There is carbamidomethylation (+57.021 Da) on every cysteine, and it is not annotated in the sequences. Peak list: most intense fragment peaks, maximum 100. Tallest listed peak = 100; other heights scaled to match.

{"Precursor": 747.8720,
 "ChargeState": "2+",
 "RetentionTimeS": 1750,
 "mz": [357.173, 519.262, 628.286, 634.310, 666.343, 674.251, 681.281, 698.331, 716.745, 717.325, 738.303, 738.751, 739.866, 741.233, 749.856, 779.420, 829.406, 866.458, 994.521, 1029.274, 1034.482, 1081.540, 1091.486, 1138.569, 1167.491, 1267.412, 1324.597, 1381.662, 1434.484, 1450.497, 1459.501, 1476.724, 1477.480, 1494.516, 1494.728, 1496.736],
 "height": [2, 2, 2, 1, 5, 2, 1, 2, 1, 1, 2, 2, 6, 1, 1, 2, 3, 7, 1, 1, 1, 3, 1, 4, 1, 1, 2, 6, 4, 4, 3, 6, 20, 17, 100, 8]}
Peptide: LGGEGSQSIFDAVSK
Posterior probability: 0.99
Other candidates: none in contention
Chemical formula: C64H103N17O24
Calculated mass: 1493.7362 Da
Cleavages seen: 9 of 14
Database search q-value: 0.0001
Protein match: V-type proton ATPase subunit H (PDIGIT_LOCUS836, A0A9W4U521)
Protein positions: 67-81
Taxon: Periconia digitata
Neutral mass: 1493.729 Da
Order not fixed by the main ion series: F10-D11, A12-K15
Fragment assignments:
p: 1494.728
y8: 866.458
y14: 1381.662
y6: 666.343
y11: 1138.569
y10: 1081.540
b9: 829.406
y7: 779.420
b4: 357.173
y9: 994.521
y12^2: 634.310
b11: 1091.486

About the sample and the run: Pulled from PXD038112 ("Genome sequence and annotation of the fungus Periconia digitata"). The sample analysed here came from Periconia digitata. The sample: strain: Y3 (CNCM I-4278); material: mycelium. Digested with trypsin. Instrument of acquisition: timsTOF Pro.